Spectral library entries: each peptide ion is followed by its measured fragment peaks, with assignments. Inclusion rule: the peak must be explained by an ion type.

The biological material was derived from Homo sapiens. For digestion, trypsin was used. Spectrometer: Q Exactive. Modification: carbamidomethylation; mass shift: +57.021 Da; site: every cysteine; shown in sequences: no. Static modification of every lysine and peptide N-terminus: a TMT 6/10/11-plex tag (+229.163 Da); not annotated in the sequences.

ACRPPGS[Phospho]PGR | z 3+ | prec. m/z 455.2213
112.087 63 R-NH3 immonium
158.092 46 y1-NH3
175.118 100 y1
230.170 47 whole tag
301.206 32 b1
309.172 42 b3++
312.166 22 y3-NH3
329.192 81 y3
349.185 23 b4-NH3++
357.698 17 b4++
422.561 65 precursor-H3PO4+++
434.736 16 b6++
461.238 36 b2
469.246 42 b7-H3PO4++
552.288 54 y6-H3PO4
600.310 71 b3-NH3
649.340 59 y7-H3PO4
ID confidence: 0.99